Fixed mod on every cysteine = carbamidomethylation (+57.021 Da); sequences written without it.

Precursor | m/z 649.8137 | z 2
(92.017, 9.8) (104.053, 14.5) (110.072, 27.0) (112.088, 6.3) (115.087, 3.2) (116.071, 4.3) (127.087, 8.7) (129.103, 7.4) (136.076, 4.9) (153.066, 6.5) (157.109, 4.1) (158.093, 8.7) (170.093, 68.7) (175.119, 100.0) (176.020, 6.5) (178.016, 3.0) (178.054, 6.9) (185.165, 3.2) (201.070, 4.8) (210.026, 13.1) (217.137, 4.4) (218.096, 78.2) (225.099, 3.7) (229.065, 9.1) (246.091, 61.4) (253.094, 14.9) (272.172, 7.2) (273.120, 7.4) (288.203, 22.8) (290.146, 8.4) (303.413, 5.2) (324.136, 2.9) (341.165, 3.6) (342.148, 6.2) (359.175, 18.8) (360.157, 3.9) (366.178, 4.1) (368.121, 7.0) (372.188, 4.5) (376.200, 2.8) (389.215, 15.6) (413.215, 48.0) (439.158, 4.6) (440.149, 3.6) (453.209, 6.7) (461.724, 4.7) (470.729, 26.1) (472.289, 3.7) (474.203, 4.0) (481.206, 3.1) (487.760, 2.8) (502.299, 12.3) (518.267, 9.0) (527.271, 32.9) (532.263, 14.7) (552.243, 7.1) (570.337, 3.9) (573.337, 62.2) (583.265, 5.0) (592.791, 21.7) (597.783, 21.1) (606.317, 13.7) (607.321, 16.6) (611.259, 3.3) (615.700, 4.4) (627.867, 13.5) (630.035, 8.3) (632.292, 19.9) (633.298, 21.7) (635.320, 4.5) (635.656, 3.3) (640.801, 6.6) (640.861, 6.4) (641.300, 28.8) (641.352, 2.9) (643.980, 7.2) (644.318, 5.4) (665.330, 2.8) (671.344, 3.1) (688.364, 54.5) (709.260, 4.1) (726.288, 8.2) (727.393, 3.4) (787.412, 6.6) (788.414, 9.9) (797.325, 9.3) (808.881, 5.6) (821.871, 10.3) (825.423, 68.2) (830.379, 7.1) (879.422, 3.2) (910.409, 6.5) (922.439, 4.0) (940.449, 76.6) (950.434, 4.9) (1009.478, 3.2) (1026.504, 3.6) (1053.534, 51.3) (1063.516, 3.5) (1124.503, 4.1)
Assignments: 175.119 y1 | 218.096 a2 | 940.449 y8 | 825.423 y7 | 573.337 y5 | 246.091 b2 | 688.364 y6 | 1053.534 y9 | 413.215 y7 2+ | 527.271 y9 2+ | 641.300 precursor-NH3 2+ | 110.072 immonium H | 470.729 y8 2+ | 592.791 y10 2+ | 359.175 b3 | 389.215 y3 | 253.094 int DH | 104.053 immonium M | 502.299 y4 | 797.325 b7 | 229.065 b2-NH3 | 518.267 y9-H2O 2+ | 158.093 y1-NH3 | 290.146 y2 | 726.288 b6 | 273.120 y2-NH3 | 368.121 int DHD | 640.801 precursor-H2O 2+ | 910.409 b8 | 112.088 immonium R-NH3 | 342.148 b3-NH3 | 583.265 a5 | 461.724 y8-H2O 2+ | 439.158 int DHDA | 372.188 y3-NH3 | 366.178 int LDH | 157.109 y1-H2O | 1124.503 b10 | 709.260 b6-NH3 | 474.203 b4 | 922.439 y8-H2O | 360.157 int MLD | 225.099 int DH-CO | 341.165 b3-H2O | 611.259 b5 | 1009.478 b9 | 481.206 int LDHD | 671.344 y6-NH3
Proposed peptides:
1. NMLDHDAIVDR [0.99]
Modified residues: none; Monoisotopic mass: 1297.6085 Da; Precursor error: +3.4 ppm; Intensity explained: 68%; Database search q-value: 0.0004; Protein: Putative Iron(III) dicitrate transport protein FecA (NITINOP_1884, A0A0S4KUJ1); Species: Candidatus Nitrospira; Neutral mass: 1297.613 Da

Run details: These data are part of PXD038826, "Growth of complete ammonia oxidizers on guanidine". Organism of origin: Candidatus Nitrospira inopinata. Proteomics of the comammox bacterium Nitrospira inopinata grown on guanidine or ammonium as sole substrate. The design compares protein expression between the two substrate treatments, with replicate cultures. Enzyme used for proteolysis: trypsin. The mass spectrometer used was Q Exactive HF, with HCD as the fragmentation method.